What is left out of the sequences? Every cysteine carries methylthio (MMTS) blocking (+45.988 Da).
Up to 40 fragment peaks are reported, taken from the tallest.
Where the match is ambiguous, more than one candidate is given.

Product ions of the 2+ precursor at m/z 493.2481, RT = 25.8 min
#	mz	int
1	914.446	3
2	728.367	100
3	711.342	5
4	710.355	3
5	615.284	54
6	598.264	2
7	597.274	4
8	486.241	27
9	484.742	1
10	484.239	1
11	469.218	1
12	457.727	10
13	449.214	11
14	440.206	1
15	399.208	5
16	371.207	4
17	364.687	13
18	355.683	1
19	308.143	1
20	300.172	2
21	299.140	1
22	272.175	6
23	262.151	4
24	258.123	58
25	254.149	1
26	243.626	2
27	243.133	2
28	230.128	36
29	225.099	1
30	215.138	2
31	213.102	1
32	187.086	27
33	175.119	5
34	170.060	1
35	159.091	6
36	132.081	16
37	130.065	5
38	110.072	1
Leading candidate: AWLESHSR (0.99)
Precursor mass error: +4.0 ppm; Intensity explained: 87%; Cleavages seen: 7 of 7; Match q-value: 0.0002; Source protein: 3-hydroxyanthranilate 3,4-dioxygenase (Haao, P46953); Location: 185-192; Species: Rattus norvegicus; Observed mass: 984.482 Da; Order taken from the database: none
Ions assigned: 110.072 immonium H, 159.091 immonium W, 175.119 y1, 215.138 internal-LE-CO, 225.099 internal-SH, 230.128 a2, 243.133 internal-LE, 243.626 y4++, 258.123 b2, 262.151 y2, 272.175 internal-WL-CO, 299.140 y5-H2O++, 300.172 internal-WL, 308.143 y5++, 355.683 y6-H2O++, 364.687 y6++, 371.207 b3, 399.208 y3, 449.214 y7-NH3++, 457.727 y7++, 469.218 y4-NH3, 484.239 precursor-H2O++, 484.742 precursor-H2O++ 13C, 486.241 y4, 597.274 y5-H2O, 615.284 y5, 710.355 y6-H2O, 711.342 y6-NH3, 728.367 y6, 914.446 y7

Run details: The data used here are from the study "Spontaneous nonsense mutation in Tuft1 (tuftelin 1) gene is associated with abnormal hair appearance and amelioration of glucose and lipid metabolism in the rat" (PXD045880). Species of origin: Rattus norvegicus. Recorded for this sample: strain: BXH6 recombinant inbred; material: liver; genotype: wild type. Protease for the digest: trypsin. The fragmentation method was HCD, and the measurements were made on Orbitrap Exploris 480.